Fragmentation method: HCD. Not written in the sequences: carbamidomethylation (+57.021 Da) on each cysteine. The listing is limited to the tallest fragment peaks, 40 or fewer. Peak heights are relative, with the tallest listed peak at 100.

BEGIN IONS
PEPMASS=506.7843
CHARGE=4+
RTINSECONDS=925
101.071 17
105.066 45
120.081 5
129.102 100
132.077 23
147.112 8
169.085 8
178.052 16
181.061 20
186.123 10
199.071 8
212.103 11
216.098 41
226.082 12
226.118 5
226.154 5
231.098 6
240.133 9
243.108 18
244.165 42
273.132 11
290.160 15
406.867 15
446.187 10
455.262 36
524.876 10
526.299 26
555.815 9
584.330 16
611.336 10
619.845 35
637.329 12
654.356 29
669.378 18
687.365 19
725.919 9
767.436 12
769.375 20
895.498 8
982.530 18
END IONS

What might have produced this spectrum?
1) SQTEKLVAGKSQIQAPNPK, probability 0.99

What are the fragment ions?
147.11 [y1] | 244.17 [y2] | 455.26 [y4] | 526.30 [y5] | 654.36 [y6] | 767.44 [y7] | 895.50 [y8] | 982.53 [y9] | 555.82 [y10 2+] | 584.33 [y11 2+] | 619.85 [y12 2+] | 669.38 [y13 2+] | 725.92 [y14 2+] | 216.10 [b2] | 446.19 [b4] | 687.37 [b6] | 129.10 [y1-H2O] | 226.15 [y2-H2O] | 637.33 [y6-NH3] | 611.34 [y12-NH3 2+] | 199.07 [b2-NH3] | 186.12 [GK internal] | 212.10 [PN internal] | 231.10 [TE internal] | 101.07 [Q immonium]

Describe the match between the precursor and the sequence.
Taking 506.7838 as the calculated m/z, the error equals +0.9 ppm.